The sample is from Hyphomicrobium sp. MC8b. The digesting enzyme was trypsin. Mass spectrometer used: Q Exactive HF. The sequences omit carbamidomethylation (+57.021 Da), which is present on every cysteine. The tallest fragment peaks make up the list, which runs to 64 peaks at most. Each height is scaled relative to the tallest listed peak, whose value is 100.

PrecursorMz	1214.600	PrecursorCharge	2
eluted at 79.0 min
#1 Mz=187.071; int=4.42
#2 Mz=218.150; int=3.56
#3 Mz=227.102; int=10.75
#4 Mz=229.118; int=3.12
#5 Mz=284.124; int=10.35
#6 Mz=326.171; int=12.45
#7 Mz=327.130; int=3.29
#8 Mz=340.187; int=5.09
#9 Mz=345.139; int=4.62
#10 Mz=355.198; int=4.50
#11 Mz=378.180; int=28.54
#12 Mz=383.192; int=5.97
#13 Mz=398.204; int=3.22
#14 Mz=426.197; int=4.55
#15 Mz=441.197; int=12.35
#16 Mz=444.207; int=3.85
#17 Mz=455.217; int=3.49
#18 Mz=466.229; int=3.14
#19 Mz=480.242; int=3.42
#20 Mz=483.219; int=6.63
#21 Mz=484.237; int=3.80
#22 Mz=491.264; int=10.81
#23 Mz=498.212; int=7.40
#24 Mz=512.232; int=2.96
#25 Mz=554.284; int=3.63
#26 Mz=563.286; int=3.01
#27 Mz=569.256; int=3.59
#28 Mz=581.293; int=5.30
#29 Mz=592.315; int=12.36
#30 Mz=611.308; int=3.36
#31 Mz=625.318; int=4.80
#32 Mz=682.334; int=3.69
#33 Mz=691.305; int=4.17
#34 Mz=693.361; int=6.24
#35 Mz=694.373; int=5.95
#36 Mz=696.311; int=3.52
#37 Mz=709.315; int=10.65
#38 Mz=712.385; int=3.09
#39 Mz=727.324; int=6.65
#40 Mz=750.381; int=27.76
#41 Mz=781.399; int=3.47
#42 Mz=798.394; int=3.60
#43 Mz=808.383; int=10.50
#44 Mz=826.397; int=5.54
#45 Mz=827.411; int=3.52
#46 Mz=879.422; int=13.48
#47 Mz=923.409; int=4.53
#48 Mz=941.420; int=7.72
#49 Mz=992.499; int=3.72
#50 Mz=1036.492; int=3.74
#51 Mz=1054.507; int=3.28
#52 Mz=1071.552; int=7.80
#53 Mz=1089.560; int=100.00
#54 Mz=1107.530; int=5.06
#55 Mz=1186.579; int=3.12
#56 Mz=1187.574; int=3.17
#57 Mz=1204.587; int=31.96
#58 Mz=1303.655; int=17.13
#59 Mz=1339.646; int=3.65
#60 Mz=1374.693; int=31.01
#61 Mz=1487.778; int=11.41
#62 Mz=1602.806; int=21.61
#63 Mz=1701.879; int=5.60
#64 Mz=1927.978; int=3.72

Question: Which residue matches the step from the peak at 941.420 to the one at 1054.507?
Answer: The gap is 113.087, which matches leucine or isoleucine (L/I), residue mass 113.084.

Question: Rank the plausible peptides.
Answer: VGTGEGPEVDIAVDPLEGTTICAK, probability 99%

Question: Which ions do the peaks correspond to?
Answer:
- int. GE, 187.071
- y2, 218.150
- int. PE, 227.102
- int. EV, 229.118
- int. EGP, 284.124
- int. PEV, 326.171
- int. PLE, 340.187
- int. GTGE, 345.139
- y3, 378.180
- int. GPEV, 383.192
- b5-H2O, 426.197
- int. PEVD, 441.197
- b5, 444.207
- int. DPLE, 455.217
- b6-H2O, 483.219
- y4, 491.264
- int. PEVDI, 554.284
- y5, 592.315
- int. PEVDIA, 625.318
- y6, 693.361
- b8-H2O, 709.315
- b8, 727.324
- y7, 750.381
- a9, 798.394
- b9-H2O, 808.383
- b9, 826.397
- y8, 879.422
- b10-H2O, 923.409
- b10, 941.420
- y9, 992.499
- b11-H2O, 1036.492
- b11, 1054.507
- y10-H2O, 1071.552
- y10, 1089.560
- b12-H2O, 1107.530
- y11-H2O, 1186.579
- y11-H2O+i, 1187.574
- y11, 1204.587
- y12, 1303.655
- b14, 1339.646
- y13, 1374.693
- y14, 1487.778
- y15, 1602.806
- y16, 1701.879
- y18, 1927.978